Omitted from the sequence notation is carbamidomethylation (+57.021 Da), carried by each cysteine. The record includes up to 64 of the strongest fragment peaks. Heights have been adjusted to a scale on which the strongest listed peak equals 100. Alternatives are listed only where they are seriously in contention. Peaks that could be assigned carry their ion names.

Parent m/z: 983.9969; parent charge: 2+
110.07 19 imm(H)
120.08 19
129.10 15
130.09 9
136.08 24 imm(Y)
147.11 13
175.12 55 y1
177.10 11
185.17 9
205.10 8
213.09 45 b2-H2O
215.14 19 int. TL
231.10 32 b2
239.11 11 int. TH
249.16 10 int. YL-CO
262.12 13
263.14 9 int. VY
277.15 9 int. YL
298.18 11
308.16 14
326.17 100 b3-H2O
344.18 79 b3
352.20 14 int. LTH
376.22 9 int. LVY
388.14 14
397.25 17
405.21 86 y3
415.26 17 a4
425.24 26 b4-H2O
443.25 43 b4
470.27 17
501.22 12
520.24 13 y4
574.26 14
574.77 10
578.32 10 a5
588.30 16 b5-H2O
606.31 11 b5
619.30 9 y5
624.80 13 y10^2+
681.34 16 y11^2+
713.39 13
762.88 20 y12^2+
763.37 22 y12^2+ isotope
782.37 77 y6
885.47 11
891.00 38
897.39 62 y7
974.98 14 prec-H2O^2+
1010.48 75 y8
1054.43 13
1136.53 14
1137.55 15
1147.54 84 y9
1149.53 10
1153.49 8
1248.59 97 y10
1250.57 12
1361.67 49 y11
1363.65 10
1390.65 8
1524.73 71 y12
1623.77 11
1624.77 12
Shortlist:
1. ETLVYLTHLDYVDTER (confident, 99%)
Mods: none; Calculated monoisotopic mass: 1965.9684 Da; Backbone bonds with an ion: 13 of 15; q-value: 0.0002; Residues whose order the peaks leave open: E1-T2, T14-E15

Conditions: Source species: Homo sapiens. Conditions of this sample: strain: VCaP; material: prostate cancer cell line. The peptides come from proteins digested with trypsin. Tandem mass spectra were obtained on Q Exactive Plus by means of HCD fragmentation.